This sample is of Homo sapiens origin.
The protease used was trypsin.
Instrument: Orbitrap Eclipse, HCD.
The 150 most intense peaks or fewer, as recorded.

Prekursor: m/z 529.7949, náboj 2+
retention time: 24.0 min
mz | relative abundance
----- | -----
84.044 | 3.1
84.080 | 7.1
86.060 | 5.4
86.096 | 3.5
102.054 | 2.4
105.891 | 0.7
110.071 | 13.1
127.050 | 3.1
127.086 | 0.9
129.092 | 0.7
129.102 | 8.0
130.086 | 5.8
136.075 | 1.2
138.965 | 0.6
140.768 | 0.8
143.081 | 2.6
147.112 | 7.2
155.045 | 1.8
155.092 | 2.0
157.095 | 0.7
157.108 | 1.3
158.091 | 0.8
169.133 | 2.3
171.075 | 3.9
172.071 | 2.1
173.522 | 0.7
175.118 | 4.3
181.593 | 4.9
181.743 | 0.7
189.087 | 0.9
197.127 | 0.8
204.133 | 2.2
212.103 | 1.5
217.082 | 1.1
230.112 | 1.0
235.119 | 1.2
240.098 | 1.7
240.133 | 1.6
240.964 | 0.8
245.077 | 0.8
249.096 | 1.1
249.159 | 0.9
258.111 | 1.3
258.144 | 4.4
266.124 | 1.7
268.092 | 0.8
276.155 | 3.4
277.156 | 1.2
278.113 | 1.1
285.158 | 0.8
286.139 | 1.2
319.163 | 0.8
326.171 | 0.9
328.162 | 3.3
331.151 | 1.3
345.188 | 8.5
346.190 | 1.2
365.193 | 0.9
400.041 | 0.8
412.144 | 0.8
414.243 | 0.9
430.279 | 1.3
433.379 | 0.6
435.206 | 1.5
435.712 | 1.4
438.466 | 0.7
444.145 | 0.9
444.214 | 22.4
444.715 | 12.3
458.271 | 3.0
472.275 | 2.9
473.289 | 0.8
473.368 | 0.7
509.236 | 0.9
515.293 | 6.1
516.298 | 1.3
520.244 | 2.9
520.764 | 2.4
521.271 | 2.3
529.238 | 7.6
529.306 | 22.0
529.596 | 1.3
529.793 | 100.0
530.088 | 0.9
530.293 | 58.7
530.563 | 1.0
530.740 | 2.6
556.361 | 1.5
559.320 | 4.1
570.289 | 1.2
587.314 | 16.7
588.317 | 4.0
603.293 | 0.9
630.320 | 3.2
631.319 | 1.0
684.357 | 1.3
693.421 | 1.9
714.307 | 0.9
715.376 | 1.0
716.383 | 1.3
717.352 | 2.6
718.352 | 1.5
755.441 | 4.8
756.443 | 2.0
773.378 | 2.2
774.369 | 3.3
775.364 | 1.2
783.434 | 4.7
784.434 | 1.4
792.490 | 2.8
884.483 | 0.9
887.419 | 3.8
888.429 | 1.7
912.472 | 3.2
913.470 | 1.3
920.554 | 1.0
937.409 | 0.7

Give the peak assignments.
* 84.044 = Imm-E-H2O
* 84.080 = Imm-K-NH3
* 86.096 = Imm-L/I
* 102.054 = Imm-E
* 129.102 = y1-H2O
* 130.086 = y1-NH3
* 147.112 = y1
* 258.144 = y2-H2O
* 276.155 = y2
* 277.156 = y2 isotope
* 285.158 = b5-H2O^2+
* 326.171 = int. EPV
* 328.162 = b3-NH3
* 345.188 = b3
* 346.190 = b3 isotope
* 430.279 = a4
* 458.271 = b4
* 472.275 = y4
* 529.793 = precursor^2+
* 530.293 = precursor^2+ isotope
* 559.320 = a5
* 570.289 = b5-NH3
* 587.314 = b5
* 588.317 = b5 isotope
* 755.441 = a7
* 756.443 = a7 isotope
* 783.434 = b7
* 784.434 = b7 isotope
* 884.483 = a8
* 912.472 = b8
* 913.470 = b8 isotope

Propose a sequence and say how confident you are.
RSTLEPVEK
Probability correct: 99%

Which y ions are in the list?
y1, y2 and y4.

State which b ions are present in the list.
b3, b4, b5, b7 and b8.

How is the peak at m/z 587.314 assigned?
m/z 587.314 is identified as b5, representing the first 5 residues (RSTLE), charge 1+.

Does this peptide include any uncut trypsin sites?
The peptide has 1, after R1.